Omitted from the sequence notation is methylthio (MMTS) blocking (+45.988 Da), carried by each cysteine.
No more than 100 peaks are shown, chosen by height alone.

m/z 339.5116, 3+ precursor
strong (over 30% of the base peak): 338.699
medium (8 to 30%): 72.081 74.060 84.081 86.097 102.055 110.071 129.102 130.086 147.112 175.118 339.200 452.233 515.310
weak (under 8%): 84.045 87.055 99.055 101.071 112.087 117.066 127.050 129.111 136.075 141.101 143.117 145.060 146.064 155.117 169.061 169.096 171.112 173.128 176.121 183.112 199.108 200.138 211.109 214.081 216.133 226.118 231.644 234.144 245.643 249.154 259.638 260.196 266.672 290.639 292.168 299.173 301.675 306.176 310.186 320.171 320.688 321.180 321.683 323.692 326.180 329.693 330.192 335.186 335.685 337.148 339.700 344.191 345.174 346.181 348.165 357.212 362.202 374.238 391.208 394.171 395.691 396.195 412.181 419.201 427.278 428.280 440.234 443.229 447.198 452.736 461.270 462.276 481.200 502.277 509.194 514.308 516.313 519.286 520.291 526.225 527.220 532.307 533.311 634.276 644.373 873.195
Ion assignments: {"147.112": "y1", "74.060": "y1++", "234.144": "y2", "362.202": "y3", "461.270": "y4", "532.307": "y5", "335.186": "y6++", "129.102": "y1-H2O", "130.086": "y1-NH3", "216.133": "y2-H2O", "344.191": "y3-H2O", "345.174": "y3-NH3", "326.180": "y6-H2O++", "299.173": "int(AVQ)", "72.081": "V immonium", "84.045": "Q-NH3 immonium", "84.081": "K-NH3 immonium", "86.097": "L/I immonium", "101.071": "Q immonium", "110.071": "H immonium", "335.685": "y6++ 13C", "462.276": "y4 13C", "533.311": "y5 13C"}
Best hit: M[+15.9949]SLHAVQSK
Match confidence: 0.99
Modifications: oxidation on M1
Formula: C42H73N13O14S
Precursor mass error: +0.9 ppm
Explained intensity: 34%
Bonds covered: 6 of 8
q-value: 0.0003
From protein: Phenylalanine--tRNA ligase beta subunit (FRS1, P15624)
Taxon: Saccharomyces cerevisiae
Measured neutral mass: 1015.513 Da
Residues the ladder does not order: M1-L3

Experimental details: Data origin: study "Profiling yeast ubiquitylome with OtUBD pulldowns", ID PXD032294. The sample derives from Saccharomyces cerevisiae. Sample conditions: material: whole cell lysate, affinity pulldown eluate; medium: YPD; time: mid-exponential phase. Proteolysis: trypsin. Analysis was carried out on Q Exactive.